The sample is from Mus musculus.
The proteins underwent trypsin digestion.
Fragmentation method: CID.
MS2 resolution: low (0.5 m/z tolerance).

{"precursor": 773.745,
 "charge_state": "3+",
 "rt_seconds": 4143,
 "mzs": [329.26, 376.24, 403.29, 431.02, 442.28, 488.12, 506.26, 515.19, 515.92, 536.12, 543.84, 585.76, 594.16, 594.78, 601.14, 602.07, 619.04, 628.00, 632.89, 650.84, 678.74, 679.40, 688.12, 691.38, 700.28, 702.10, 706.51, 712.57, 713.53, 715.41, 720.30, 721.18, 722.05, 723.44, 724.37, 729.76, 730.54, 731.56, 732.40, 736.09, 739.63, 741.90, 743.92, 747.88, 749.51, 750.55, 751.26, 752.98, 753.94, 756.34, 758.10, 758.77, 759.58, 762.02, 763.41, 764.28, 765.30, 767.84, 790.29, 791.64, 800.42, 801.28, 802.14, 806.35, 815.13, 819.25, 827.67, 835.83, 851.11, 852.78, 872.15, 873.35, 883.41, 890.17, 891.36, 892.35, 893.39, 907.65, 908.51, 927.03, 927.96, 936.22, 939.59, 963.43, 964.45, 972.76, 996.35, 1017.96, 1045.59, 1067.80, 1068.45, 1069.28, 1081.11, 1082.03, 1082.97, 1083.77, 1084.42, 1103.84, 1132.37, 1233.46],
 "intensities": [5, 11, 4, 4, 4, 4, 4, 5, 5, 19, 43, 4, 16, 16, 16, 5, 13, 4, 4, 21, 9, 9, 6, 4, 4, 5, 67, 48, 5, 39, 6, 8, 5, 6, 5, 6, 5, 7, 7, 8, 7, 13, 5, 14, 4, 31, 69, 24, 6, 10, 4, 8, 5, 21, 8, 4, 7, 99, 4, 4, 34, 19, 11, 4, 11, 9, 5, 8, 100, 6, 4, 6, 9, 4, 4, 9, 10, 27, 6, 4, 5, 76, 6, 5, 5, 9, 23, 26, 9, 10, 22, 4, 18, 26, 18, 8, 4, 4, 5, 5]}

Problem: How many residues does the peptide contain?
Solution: Length: 19 residues.

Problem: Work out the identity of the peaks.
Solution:
y1	376.24
b5	506.26
y2	536.12
y7++	543.84
y9++	650.84
y10-H2O++ or y17-H2O+++	706.51
y17+++	712.57
y10++	715.41
b7	720.30
y11-H2O++	741.90
y11++	751.26
precursor-H2O+++	767.84
y12++	800.42
b16++	835.83
y13++	851.11
b17++	892.35
y14++	907.65
y15++	936.22
b18++	972.76
y16++	1017.96
y17++ or y7-H2O	1068.45

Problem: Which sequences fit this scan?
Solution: LATYGITVAELTGDHQLC(cam)K(tmt) [very strong]

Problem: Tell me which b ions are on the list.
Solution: b5, b7, b16, b17 and b18.

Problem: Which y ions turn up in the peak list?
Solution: y1, y2, y7, y9, y10, y11, y12, y13, y14, y15, y16 and y17.